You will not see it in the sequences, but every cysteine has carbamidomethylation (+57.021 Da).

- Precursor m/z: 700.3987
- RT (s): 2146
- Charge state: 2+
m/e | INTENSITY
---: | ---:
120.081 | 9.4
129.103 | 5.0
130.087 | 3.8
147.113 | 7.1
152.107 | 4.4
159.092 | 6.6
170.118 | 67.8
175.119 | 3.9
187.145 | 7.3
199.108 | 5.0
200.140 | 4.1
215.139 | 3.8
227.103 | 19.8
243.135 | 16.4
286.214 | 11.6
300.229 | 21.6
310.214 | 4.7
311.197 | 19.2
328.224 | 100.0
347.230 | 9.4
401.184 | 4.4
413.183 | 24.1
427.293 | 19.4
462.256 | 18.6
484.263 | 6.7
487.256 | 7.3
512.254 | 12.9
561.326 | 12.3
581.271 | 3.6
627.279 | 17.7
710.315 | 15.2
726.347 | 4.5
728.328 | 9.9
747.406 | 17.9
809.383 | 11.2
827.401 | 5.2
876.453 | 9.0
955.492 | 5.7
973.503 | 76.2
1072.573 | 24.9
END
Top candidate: LK(+86.04)VPEWVDTVK
Match confidence: 0.90
Calculated mass: 1398.7759 Da; Precursor mass error: +5.0 ppm; Explained intensity: 73%; Bond coverage: 8 of 10; Protein: Small ribosomal subunit protein eS19 (Rps19, Q9CZX8); Protein positions: 28-38; Taxon: Mus musculus; Measured neutral mass: 1398.783 Da
Fragment annotation:
129.103 y1-H2O
130.087 y1-NH3
147.113 y1
159.092 immonium W
199.108 internal-PE-CO
227.103 internal-PE
300.229 a2
310.214 b2-H2O
311.197 b2-NH3
328.224 b2
347.230 y3
401.184 internal-WVD
413.183 internal-PEW
427.293 b3
462.256 y4
487.256 y8 2+
512.254 internal-VPEW
561.326 y5
627.279 internal-PEWVD
728.328 internal-PEWVDT
747.406 y6
876.453 y7
955.492 y8-H2O
973.503 y8
1072.573 y9

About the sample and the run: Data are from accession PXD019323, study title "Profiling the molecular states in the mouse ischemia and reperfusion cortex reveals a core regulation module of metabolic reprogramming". The sample was prepared from Mus musculus. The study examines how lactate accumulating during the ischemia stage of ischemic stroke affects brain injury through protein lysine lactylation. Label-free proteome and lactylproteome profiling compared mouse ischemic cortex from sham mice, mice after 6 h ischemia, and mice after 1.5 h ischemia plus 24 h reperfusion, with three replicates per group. Enzyme used for proteolysis: trypsin. The instrument was Q Exactive Plus, and the fragmentation method was HCD.